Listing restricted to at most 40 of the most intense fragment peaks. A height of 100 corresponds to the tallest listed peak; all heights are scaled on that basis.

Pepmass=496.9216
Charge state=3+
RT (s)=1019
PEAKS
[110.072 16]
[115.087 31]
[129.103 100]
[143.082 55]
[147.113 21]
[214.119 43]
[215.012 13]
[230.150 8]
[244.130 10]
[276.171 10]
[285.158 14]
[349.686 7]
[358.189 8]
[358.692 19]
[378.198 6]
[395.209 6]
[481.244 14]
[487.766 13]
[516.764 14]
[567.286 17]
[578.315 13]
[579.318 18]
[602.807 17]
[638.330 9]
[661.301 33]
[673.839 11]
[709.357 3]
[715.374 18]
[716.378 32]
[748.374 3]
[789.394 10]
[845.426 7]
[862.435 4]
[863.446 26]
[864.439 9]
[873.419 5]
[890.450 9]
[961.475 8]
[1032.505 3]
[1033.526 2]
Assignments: 661.301: y8, 789.394: y9 +K, 395.209: y9(2+), 890.450: y10 +T, 961.475: y11 +A, 481.244: y11(2+), 1032.505: y12 +A, 516.764: y12(2+), 567.286: y13(2+) +T, 602.807: y14(2+) +A, 638.330: y15(2+) +A, 673.839: y16(2+) +A, 709.357: y17(2+) +A, 143.082: b2 +AA, 214.119: b3 +A, 285.158: b4 +A, 358.189: y4-18, 873.419: y10-17, 115.087: a2, 230.150: int(TK), 244.130: int(AAT)
Match: AAAAATAATKGNGGGSGR
Confidence: 0.99
Alternatives: none found
Formula: C58H101N23O23
Theoretical neutral mass: 1487.7441 Da
Error: -0.7 ppm
Intensity explained: 49%
Source protein: Very-long-chain (3R)-3-hydroxyacyl-CoA dehydratase 2 (Hacd2, Q9D3B1)
Organism: Mus musculus
Precursor neutral mass: 1487.743 Da
Stretches of unproven order: G11-R18

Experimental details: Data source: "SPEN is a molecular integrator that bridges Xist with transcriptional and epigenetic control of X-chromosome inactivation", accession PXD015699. The specimen is from Mus musculus. The proteins underwent trypsin digestion. Setup: Q Exactive HF-X, HCD.